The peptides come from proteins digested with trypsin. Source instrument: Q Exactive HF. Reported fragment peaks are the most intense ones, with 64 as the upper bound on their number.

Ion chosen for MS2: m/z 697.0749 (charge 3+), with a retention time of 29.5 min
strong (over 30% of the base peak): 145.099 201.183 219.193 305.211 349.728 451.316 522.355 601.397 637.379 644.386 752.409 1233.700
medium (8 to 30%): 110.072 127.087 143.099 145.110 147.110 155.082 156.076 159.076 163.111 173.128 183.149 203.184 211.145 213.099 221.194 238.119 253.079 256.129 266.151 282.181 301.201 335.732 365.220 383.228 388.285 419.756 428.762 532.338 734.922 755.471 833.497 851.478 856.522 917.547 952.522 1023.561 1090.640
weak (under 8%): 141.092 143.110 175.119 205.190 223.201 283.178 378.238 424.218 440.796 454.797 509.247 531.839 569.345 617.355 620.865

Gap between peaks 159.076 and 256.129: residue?
The residue mass of proline (P) is 97.053, which matches the gap of 97.053.

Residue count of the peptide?
A total of 15 residues.

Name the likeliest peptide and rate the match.
TGPPAK(+304.21)PLATVDDAK(+304.21), probability 0.99

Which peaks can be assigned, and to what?
- b2, 159.08
- b3-H2O, 238.12
- b3, 256.13
- int. PPA, 266.15
- int. PLA, 282.18
- cleaved tag, 305.21
- int. PLAT, 383.23
- b6-H2O 2+, 419.76
- b5, 424.22
- b6 2+, 428.76
- y1, 451.32
- y2, 522.36
- b9 2+, 569.35
- int. PAK(+304.21), 601.40
- y9 2+, 617.36
- y3, 637.38
- y13 3+, 644.39
- y4, 752.41
- y10 2+, 833.50
- y5, 851.48
- b6, 856.52
- y12 2+, 917.55
- y6, 952.52
- y7, 1023.56
- y9, 1233.70